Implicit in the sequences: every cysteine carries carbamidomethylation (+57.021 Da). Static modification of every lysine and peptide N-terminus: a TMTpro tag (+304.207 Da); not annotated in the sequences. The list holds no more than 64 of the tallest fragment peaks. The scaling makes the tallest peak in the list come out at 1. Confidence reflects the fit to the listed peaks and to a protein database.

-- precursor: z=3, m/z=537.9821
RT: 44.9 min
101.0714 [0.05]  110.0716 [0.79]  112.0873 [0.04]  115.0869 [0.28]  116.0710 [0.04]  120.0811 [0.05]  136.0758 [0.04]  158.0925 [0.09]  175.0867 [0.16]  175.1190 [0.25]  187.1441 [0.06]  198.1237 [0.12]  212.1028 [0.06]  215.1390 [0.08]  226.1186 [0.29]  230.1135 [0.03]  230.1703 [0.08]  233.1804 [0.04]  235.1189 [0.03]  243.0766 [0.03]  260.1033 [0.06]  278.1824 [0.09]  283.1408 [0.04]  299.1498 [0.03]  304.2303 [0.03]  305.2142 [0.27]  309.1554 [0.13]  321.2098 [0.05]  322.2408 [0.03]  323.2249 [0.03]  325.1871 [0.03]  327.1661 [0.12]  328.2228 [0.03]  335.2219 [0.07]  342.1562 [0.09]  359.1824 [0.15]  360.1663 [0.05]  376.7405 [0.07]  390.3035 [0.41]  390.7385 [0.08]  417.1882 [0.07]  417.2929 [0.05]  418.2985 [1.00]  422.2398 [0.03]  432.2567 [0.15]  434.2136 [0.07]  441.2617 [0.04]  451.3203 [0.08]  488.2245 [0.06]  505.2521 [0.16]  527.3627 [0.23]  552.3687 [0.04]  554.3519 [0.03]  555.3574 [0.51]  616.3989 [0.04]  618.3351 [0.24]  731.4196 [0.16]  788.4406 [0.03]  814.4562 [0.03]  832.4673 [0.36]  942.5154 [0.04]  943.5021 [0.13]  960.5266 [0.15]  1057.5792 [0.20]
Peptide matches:
  IHPQTIIAGW[+15.9949]R - 75%
  something else - 25%
Fragment annotation: 175.1190 y1 +R, 434.2136 y3 +GW[+15.9949], 505.2521 y4 +A, 618.3351 y5 +I, 731.4196 y6 +I, 832.4673 y7 +T, 960.5266 y8 +Q, 1057.5792 y9 +P, 418.2985 b1 +I, 555.3574 b2 +H, 278.1824 b2(2+), 390.7385 b4(2+) +PQ, 441.2617 b5(2+) +T, 158.0925 y1-NH3, 359.1824 y2-H2O, 360.1663 y2-NH3, 417.1882 y3-NH3, 488.2245 y4-NH3, 814.4562 y7-H2O, 942.5154 y8-H2O, 943.5021 y8-NH3, 432.2567 b5-H2O(2+), 390.3035 a1, 527.3627 a2, 187.1441 int. TI-CO, 198.1237 int. PQ-CO, 212.1028 int. QT-H2O, 215.1390 int. TI, 226.1186 int. PQ, 230.1135 int. QT, 235.1189 int. HP, 260.1033 int. GW[+15.9949], 309.1554 int. PQT-H2O, 327.1661 int. PQT, 328.2228 int. TII, 101.0714 imm. Q, 110.0716 imm. H, 112.0873 imm. R-NH3, 305.2142 cleaved tag

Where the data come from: Taxon: Homo sapiens. Sample details: strain: PC3; fraction: 18. The proteins had been digested by trypsin. The peptide ions were fragmented by HCD; the mass spectrometer was Q Exactive.